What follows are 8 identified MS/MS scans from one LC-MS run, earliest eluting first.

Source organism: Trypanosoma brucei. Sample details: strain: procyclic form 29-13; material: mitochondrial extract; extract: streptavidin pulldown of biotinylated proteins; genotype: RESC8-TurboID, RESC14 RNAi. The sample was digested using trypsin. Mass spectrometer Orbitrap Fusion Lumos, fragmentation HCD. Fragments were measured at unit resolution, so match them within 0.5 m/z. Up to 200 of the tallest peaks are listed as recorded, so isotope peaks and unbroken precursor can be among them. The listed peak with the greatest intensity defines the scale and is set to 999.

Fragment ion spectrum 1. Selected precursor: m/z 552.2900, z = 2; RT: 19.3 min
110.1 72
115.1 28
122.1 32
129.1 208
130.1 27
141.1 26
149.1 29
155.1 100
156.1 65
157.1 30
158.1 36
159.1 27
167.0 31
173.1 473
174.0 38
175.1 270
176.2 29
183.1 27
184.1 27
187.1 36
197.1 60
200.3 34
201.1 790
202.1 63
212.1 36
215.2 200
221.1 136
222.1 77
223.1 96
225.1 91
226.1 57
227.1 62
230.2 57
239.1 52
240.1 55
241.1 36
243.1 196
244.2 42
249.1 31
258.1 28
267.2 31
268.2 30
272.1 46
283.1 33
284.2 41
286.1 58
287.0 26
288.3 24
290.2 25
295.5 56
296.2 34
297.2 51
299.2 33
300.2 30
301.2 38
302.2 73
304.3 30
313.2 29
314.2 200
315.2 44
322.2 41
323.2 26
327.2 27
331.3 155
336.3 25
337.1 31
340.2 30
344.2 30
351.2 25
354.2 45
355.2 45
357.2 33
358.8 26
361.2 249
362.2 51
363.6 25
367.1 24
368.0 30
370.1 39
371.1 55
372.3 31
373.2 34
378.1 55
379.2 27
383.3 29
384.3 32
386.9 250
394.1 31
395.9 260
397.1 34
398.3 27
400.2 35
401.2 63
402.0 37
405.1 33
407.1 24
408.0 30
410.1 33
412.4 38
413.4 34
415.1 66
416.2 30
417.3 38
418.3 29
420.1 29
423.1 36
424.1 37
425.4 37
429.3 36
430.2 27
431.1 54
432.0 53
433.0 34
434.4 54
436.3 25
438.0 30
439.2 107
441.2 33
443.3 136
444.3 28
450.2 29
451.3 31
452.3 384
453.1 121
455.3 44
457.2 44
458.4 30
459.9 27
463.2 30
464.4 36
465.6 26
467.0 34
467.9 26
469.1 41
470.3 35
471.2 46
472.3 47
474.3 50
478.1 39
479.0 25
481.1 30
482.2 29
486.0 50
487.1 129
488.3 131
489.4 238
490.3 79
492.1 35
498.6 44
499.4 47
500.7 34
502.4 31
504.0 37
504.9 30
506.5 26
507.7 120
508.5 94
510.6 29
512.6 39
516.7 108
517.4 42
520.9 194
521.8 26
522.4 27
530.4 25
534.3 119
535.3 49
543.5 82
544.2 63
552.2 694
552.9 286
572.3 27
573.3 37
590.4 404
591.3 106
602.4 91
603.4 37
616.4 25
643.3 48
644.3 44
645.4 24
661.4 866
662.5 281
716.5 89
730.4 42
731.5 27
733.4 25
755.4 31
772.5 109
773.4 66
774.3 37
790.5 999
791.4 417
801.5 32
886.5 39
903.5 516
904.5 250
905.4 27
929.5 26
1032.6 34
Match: AEIEATKGER [secure, 99%]
Chemical formula: C45H78N14O18
Monoisotopic mass: 1102.5619 Da
Error: +3.3 ppm
Intensity explained: 46%
Observed mass: 1102.565 Da
Annotation: 173.1: a2, 175.1: y1, 201.1: b2, 304.3: y2, 314.2: b3, 331.3: y6++, 361.2: y3, 362.2: y3 isotope, 386.9: y7-H2O++, 395.9: y7++, 443.3: b4, 444.3: b4 isotope, 452.3: y8++, 489.4: y4, 490.3: y4 isotope, 543.5: prec-H2O++, 590.4: y5, 591.3: y5 isotope, 661.4: y6, 662.5: y6 isotope, 772.5: y7-H2O or a8, 790.5: y7, 791.4: y7 isotope, 903.5: y8, 904.5: y8 isotope, 929.5: b9

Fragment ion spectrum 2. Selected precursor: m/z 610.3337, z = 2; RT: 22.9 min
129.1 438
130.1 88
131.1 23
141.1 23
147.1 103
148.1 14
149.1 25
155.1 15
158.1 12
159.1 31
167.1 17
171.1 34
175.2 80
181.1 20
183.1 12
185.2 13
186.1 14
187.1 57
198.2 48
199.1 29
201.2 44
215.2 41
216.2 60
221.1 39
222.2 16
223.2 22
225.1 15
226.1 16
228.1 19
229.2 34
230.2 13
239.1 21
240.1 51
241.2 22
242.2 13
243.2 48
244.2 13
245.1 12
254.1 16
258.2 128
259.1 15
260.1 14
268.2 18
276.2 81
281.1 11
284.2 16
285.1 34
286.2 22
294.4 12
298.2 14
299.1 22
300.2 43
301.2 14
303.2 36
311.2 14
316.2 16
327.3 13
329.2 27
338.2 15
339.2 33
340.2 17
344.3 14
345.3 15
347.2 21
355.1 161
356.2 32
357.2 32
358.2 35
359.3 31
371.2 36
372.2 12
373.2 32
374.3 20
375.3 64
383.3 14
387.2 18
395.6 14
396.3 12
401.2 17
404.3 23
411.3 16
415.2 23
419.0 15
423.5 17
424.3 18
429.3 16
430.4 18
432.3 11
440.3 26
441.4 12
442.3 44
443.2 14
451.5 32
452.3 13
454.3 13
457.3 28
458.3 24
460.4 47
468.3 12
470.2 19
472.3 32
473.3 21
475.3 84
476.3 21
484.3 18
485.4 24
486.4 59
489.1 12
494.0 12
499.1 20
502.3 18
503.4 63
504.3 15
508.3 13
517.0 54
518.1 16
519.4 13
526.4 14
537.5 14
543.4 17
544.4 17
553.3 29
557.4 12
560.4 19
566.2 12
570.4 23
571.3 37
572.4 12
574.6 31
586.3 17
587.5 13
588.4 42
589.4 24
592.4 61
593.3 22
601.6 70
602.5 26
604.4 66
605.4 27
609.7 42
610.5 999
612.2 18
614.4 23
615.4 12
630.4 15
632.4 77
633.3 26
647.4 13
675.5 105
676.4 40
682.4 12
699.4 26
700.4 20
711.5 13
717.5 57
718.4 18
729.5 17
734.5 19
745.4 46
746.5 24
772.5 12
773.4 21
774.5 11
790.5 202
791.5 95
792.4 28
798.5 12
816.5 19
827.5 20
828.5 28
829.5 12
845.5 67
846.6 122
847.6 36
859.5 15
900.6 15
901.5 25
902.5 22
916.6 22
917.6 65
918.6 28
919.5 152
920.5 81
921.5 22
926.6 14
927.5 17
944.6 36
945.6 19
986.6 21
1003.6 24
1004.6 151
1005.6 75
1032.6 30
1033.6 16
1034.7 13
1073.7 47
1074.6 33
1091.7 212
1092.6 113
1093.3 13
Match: KSSATIEQVEK [secure, 99%]
Chemical formula: C51H90N14O20
Monoisotopic mass: 1218.6456 Da
Error: +6.0 ppm
Intensity explained: 34%
Observed mass: 1218.653 Da
Annotation: 129.1: y1-H2O, 147.1: y1, 198.2: b2-H2O, 216.2: b2, 258.2: y2-H2O, 276.2: y2, 303.2: b3, 375.3: y3, 457.3: b5-H2O, 475.3: b5, 476.3: b5 isotope, 486.4: y4-NH3, 503.4: y4, 504.3: y4 isotope, 570.4: b6-H2O, 571.3: b6-NH3, 572.4: b6-NH3 isotope, 588.4: b6, 601.6: prec-H2O++, 614.4: y5-H2O, 632.4: y5, 633.3: y5 isotope, 699.4: b7-H2O, 717.5: b7, 718.4: b7 isotope, 745.4: y6, 746.5: y6 isotope, 827.5: b8-H2O, 845.5: b8, 846.6: y7, 847.6: y7 isotope, 917.6: y8, 918.6: y8 isotope, 926.6: b9-H2O, 927.5: b9-NH3, 944.6: b9, 945.6: b9 isotope, 1004.6: y9, 1005.6: y9 isotope, 1073.7: b10, 1091.7: y10, 1092.6: y10 isotope

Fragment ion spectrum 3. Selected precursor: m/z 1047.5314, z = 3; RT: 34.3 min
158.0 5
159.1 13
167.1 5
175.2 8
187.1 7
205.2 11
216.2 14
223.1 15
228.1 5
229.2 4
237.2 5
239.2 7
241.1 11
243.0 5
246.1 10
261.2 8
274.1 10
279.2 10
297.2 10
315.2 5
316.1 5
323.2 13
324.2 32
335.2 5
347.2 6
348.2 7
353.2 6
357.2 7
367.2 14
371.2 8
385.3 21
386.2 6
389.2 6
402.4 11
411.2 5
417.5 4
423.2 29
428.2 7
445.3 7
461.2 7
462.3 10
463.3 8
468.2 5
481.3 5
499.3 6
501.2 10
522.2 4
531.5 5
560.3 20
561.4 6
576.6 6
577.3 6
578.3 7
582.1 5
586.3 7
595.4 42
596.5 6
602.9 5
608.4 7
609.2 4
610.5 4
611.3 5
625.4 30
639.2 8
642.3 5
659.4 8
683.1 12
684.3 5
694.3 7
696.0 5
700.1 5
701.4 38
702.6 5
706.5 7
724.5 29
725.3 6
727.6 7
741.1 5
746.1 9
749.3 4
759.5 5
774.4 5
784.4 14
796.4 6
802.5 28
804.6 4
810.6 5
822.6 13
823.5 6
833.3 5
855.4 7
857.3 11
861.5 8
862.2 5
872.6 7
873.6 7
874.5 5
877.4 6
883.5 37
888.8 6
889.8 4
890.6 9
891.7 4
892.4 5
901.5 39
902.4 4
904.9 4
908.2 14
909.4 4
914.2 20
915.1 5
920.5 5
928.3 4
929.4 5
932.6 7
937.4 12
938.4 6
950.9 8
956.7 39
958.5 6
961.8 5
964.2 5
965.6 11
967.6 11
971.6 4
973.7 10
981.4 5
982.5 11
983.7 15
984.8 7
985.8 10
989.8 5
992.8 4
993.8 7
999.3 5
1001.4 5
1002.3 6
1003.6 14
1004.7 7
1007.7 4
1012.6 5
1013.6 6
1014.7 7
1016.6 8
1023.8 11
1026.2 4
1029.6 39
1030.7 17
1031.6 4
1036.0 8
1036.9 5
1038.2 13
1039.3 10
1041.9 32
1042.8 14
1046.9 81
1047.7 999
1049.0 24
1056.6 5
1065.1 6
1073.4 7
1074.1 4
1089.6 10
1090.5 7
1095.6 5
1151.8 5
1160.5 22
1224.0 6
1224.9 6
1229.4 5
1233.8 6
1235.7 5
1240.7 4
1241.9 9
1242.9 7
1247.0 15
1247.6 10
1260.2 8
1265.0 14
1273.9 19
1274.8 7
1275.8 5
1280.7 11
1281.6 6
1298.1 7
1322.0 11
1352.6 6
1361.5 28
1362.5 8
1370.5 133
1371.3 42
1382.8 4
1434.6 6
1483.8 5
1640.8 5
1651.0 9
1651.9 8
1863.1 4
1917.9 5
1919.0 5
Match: WSKPC(cam)YTAQRPDGAGGQETIDKVPIHTK [probable, 90%]
Chemical formula: C137H214N40O43S
Monoisotopic mass: 3139.5509 Da
Error: +6.8 ppm
Intensity explained: 15%
Observed mass: 3139.572 Da
Annotation: 159.1: Imm-W, 274.1: b2, 367.2: y3-H2O, 385.3: y3, 386.2: y3 isotope, 402.4: b3, 499.3: b4, 595.4: y5, 596.5: y5 isotope, 659.4: b5, 822.6: y7, 823.5: y7 isotope, 883.5: y17++, 937.4: y8, 938.4: y8 isotope, 956.7: y26+++, 1041.9: prec-H2O+++, 1273.9: b23++, 1280.7: y11, 1281.6: y11 isotope, 1370.5: y25++, 1651.0: y16, 1651.9: y16 isotope, 1863.1: y18

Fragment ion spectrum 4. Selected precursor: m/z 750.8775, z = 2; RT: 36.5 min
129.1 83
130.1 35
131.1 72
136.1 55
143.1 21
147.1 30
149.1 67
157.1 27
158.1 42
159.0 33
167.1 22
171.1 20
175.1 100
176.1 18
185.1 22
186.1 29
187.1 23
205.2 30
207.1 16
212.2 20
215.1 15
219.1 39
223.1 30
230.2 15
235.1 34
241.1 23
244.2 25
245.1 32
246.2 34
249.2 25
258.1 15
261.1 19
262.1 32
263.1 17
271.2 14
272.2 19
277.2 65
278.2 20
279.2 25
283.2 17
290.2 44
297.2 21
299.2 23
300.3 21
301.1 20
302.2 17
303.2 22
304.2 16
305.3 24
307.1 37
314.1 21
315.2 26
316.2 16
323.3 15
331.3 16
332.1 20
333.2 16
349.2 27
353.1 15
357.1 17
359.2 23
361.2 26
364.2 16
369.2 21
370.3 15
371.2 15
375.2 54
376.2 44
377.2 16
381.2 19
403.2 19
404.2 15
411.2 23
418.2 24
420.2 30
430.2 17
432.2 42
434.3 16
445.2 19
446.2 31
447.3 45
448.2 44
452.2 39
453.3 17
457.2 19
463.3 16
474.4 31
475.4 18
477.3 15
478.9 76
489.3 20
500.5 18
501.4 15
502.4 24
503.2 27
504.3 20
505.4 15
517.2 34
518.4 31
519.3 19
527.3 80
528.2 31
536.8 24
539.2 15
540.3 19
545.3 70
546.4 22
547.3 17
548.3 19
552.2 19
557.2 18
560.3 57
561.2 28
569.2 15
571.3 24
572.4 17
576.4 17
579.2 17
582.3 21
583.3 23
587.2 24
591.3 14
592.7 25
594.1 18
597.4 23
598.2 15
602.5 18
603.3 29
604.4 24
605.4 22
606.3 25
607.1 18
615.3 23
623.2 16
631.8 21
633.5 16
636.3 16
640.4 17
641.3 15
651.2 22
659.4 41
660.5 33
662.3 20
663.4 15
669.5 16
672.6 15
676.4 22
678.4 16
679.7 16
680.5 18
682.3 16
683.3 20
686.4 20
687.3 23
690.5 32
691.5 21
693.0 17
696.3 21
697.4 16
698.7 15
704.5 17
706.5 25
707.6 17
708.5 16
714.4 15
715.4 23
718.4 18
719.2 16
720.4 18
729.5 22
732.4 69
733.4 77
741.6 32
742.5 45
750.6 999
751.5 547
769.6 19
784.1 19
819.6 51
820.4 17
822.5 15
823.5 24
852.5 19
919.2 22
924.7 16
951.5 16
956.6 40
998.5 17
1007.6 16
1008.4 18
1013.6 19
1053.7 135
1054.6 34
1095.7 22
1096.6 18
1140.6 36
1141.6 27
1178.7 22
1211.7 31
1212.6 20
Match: AAFASPHELEVSSR [secure, 99%]
Chemical formula: C65H101N19O22
Monoisotopic mass: 1499.7369 Da
Error: +2.4 ppm
Intensity explained: 15%
Observed mass: 1499.740 Da
Annotation: 143.1: b2, 175.1: y1, 272.2: b3-H2O, 290.2: b3, 349.2: y3, 361.2: b4, 420.2: a5, 430.2: b5-H2O, 478.9: y8++, 527.3: b6-H2O or y9++, 545.3: b6, 546.4: b6 isotope, 560.3: y5-NH3, 561.2: y5-NH3 isotope, 682.3: b7, 819.6: y7, 820.4: y7 isotope, 956.6: y8, 1053.7: y9, 1054.6: y9 isotope, 1140.6: y10, 1141.6: y10 isotope, 1211.7: y11, 1212.6: y11 isotope

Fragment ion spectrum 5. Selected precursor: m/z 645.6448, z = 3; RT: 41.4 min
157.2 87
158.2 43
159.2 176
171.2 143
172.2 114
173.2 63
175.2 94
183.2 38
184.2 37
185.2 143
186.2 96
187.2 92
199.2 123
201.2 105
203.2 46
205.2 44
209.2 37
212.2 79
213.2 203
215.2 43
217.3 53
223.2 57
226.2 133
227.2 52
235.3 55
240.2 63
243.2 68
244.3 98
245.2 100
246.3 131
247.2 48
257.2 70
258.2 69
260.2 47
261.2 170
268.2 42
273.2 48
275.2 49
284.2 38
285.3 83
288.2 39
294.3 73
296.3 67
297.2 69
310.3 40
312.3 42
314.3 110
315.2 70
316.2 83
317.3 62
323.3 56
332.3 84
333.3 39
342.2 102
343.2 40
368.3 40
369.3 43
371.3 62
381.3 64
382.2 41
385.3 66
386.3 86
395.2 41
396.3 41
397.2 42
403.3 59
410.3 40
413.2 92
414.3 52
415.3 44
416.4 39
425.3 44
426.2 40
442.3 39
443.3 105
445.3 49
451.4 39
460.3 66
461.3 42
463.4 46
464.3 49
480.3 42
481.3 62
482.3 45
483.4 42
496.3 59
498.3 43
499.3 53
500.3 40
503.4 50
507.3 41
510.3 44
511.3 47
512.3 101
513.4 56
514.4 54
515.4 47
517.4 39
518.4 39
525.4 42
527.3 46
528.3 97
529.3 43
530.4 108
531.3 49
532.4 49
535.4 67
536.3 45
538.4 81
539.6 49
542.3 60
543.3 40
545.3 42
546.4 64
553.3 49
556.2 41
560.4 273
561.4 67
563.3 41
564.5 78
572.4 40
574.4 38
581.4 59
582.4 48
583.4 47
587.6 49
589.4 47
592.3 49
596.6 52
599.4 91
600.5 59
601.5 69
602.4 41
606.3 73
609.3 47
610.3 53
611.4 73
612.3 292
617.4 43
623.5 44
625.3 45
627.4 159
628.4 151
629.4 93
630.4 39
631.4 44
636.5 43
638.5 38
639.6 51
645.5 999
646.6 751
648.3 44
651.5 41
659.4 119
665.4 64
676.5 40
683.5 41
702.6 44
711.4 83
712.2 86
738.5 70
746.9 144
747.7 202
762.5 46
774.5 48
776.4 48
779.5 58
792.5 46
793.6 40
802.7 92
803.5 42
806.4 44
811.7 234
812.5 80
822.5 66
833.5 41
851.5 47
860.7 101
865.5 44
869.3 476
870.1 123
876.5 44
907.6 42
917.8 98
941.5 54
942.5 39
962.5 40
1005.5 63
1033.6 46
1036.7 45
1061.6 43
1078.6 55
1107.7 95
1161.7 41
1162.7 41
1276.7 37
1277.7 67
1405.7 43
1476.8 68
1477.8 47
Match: TPDEAETIGRFEEQANK [secure, 99%]
Chemical formula: C81H127N23O32
Monoisotopic mass: 1933.9017 Da
Error: +5.6 ppm
Intensity explained: 16%
Observed mass: 1933.913 Da
Annotation: 171.2: a2, 199.2: b2, 261.2: y2, 314.3: b3 or y3-H2O, 332.3: y3, 443.3: b4, 460.3: y4, 511.3: y8++, 589.4: y5, 596.6: y10++, 609.3: b11++, 612.3: y16+++, 711.4: y12++, 746.9: y13++, 802.7: b14++ or y14-H2O++, 811.7: y14++, 865.5: y7, 869.3: y15++, 917.8: y16++, 1078.6: y9

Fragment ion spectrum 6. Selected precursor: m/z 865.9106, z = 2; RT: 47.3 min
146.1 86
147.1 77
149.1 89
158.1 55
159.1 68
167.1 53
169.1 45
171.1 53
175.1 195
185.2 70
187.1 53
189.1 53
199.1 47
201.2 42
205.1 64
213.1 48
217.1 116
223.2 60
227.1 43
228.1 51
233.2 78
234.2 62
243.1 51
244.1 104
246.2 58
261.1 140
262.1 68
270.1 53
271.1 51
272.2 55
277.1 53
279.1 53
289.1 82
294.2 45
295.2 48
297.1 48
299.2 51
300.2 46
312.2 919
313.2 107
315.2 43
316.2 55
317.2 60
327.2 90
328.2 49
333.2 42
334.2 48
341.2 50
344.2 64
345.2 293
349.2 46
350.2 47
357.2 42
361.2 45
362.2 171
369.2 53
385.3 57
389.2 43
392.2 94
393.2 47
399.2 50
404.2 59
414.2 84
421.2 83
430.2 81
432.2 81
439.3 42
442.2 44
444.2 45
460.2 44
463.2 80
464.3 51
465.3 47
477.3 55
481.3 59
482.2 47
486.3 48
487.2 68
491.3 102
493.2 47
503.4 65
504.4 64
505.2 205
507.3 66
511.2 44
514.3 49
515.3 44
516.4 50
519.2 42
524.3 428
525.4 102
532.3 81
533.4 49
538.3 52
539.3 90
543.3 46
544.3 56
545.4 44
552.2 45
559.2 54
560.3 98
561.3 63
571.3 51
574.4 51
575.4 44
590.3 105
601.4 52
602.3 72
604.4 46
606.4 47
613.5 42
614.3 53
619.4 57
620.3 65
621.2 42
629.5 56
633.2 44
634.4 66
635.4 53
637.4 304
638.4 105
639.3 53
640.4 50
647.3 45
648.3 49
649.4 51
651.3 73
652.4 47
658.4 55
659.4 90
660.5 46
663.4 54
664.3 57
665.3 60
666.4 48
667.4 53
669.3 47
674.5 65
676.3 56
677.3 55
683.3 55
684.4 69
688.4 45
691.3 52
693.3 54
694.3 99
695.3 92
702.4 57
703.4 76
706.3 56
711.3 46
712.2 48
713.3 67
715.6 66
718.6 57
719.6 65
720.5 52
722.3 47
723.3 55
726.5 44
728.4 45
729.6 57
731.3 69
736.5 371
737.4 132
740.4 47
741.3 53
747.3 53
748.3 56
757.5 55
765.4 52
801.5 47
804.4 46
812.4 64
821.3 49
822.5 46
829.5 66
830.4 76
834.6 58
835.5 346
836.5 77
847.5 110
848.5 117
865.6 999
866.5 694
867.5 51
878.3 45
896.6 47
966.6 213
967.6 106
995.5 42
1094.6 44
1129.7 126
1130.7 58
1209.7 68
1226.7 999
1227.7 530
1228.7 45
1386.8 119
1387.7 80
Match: TDQC(cam)PYMVVLPDHR [secure, 99%]
Chemical formula: C74H115N21O23S2
Monoisotopic mass: 1729.7916 Da
Error: +8.7 ppm
Intensity explained: 38%
Observed mass: 1729.807 Da
Annotation: 175.1: y1, 189.1: a2, 199.1: b2-H2O, 217.1: b2, 294.2: y2-H2O, 295.2: y2-NH3, 312.2: y2, 317.2: a3, 327.2: b3-H2O, 345.2: b3, 477.3: a4, 487.2: b4-H2O, 505.2: b4, 507.3: y4-NH3, 524.3: y4, 525.4: y4 isotope, 602.3: b5, 620.3: y5-NH3, 637.4: y5, 638.4: y5 isotope, 736.5: y6, 737.4: y6 isotope, 747.3: b6-H2O, 748.3: b6-NH3, 765.4: b6, 835.5: y7, 836.5: y7 isotope, 878.3: b7-H2O, 966.6: y8, 967.6: y8 isotope, 995.5: b8, 1094.6: b9, 1129.7: y9, 1130.7: y9 isotope, 1209.7: y10-NH3, 1226.7: y10, 1227.7: y10 isotope, 1386.8: y11, 1387.7: y11 isotope

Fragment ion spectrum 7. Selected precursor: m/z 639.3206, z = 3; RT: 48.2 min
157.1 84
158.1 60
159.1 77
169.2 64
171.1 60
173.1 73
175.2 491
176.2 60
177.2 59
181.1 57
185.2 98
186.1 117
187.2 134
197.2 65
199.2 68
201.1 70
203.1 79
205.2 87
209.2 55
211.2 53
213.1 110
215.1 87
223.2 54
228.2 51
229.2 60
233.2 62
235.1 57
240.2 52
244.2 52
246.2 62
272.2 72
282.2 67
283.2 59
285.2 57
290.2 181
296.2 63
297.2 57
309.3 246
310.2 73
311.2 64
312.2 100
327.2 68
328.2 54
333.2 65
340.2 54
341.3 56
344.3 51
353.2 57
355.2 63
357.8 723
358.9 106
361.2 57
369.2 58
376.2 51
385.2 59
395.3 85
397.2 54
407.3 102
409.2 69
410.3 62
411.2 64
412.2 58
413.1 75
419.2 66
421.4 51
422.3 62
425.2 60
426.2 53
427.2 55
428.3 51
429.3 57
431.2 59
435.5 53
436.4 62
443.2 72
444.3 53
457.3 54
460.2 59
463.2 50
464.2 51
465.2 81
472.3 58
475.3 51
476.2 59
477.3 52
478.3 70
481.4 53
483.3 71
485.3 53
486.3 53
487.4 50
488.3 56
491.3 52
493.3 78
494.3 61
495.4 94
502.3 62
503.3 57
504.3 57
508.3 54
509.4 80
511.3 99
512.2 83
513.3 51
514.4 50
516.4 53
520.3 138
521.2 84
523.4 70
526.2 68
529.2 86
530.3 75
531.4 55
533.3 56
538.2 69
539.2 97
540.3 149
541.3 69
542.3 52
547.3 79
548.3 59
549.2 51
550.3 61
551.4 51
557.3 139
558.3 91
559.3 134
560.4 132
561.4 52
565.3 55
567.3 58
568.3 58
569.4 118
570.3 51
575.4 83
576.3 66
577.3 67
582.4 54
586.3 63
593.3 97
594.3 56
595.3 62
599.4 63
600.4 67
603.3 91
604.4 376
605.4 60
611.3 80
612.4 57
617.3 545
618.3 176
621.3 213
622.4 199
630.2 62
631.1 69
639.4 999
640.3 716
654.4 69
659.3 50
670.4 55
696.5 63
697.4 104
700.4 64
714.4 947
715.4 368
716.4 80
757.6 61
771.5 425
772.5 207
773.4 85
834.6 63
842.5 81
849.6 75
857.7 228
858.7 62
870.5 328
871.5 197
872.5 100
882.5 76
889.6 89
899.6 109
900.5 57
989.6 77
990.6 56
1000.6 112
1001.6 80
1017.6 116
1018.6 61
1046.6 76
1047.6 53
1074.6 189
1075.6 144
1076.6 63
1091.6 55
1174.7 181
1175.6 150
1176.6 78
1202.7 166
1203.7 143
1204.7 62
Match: AMSLRPDVFGQPPTEDR [secure, 99%]
Chemical formula: C82H130N24O27S
Monoisotopic mass: 1914.9258 Da
Error: +7.4 ppm
Intensity explained: 33%
Observed mass: 1914.940 Da
Annotation: 175.2: y1, 185.2: b2-H2O, 203.1: b2, 290.2: y2 or b3, 309.3: y5++, 357.8: y6++, 419.2: y3, 509.4: b9++, 520.3: y4, 559.3: b5, 617.3: y5, 618.3: y5 isotope, 697.4: y6-NH3, 714.4: y6, 715.4: y6 isotope, 771.5: b7, 772.5: b7 isotope, 842.5: y7, 857.7: y15++, 870.5: b8, 899.6: y8, 900.5: y8 isotope, 1017.6: b9, 1018.6: b9 isotope, 1046.6: y9, 1047.6: y9 isotope, 1074.6: b10, 1075.6: b10 isotope, 1202.7: b11, 1203.7: b11 isotope

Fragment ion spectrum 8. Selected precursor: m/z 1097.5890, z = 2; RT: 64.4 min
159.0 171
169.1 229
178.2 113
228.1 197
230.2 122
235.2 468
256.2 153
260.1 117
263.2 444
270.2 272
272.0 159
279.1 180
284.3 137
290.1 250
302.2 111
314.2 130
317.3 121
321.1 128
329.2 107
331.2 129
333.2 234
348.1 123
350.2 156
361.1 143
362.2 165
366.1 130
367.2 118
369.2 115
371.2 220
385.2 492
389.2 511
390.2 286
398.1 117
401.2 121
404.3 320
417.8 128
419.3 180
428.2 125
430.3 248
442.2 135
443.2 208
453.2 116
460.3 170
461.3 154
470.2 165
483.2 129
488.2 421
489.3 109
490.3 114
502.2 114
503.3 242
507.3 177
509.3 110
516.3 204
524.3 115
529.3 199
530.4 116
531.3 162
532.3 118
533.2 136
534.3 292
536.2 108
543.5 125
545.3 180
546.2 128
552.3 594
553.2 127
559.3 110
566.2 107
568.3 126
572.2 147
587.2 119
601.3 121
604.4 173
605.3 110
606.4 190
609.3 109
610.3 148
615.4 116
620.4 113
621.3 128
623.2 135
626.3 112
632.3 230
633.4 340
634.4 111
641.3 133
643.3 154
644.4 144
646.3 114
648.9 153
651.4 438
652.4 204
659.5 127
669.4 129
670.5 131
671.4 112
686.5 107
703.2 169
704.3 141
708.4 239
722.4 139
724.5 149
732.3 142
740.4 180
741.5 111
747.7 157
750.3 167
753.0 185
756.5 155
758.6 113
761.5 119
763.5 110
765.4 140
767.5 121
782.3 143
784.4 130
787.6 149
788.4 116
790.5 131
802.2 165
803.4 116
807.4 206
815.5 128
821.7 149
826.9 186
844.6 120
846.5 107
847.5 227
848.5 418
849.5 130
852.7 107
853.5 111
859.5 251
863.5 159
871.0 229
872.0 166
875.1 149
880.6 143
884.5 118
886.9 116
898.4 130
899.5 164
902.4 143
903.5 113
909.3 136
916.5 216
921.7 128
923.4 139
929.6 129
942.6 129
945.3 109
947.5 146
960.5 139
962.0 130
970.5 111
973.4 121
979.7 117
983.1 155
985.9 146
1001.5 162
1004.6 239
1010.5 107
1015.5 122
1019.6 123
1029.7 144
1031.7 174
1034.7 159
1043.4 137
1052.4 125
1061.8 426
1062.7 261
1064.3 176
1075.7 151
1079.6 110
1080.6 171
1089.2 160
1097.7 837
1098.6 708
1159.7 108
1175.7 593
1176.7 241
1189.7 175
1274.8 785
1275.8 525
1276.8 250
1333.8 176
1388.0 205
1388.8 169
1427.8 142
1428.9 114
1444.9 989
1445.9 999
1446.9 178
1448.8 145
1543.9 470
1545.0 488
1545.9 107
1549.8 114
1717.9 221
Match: YVSSDVVGIVNGGVSETTAVLK [secure, 99%]
Chemical formula: C96H160N24O34
Monoisotopic mass: 2193.1529 Da
Error: +4.8 ppm
Intensity explained: 29%
Observed mass: 2193.163 Da
Annotation: 235.2: a2, 263.2: b2, 350.2: b3, 419.3: b4-H2O, 430.3: y4, 524.3: a5, 534.3: b5-H2O, 552.3: b5, 553.2: b5 isotope, 615.4: y6-NH3, 633.4: b6-H2O, 634.4: b6-H2O isotope, 651.4: b6, 652.4: b6 isotope, 732.3: b7-H2O, 761.5: y7, 807.4: b8, 848.5: y8, 849.5: y8 isotope, 929.6: y9-H2O, 947.5: y9, 1001.5: b10-H2O, 1004.6: y10, 1019.6: b10, 1061.8: y11, 1062.7: y11 isotope, 1175.7: y12, 1176.7: y12 isotope, 1274.8: y13, 1275.8: y13 isotope, 1444.9: y15, 1445.9: y15 isotope, 1543.9: y16